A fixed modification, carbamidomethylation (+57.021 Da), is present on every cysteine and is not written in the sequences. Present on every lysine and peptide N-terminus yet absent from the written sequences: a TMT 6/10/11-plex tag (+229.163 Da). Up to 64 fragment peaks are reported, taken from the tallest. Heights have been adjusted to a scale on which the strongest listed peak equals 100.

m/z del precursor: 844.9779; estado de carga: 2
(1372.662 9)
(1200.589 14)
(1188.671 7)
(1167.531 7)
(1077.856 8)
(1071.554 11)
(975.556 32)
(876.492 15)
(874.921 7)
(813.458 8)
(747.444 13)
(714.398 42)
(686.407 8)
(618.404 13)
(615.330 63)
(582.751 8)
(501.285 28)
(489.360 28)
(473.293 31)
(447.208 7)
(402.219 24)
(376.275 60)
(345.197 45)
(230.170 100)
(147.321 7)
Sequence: DGVNVVEEEIK - confident, 99%
Calculated mass: 1687.9398 Da
Intensity explained: 91%
Species: Homo sapiens
Order not shown by the fragments: none
Peak labels:
  230.170 intact tag
  615.330 b4
  376.275 y1
  345.197 b1
  714.398 b5
  975.556 y6
  473.293 a3
  501.285 b3
  489.360 y2
  402.219 b2
  876.492 y5
  1200.589 b9
  618.404 y3
  747.444 y4
  1071.554 b8
  813.458 b6
  686.407 a5
  1188.671 y8

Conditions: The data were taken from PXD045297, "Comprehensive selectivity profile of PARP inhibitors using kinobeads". The sample was prepared from Homo sapiens. Conditions of this sample: material: lysate mix of HEK293, K-562, HepG2 cells and placenta; method: kinobeads pull-down, TMT labelled. Protease: trypsin.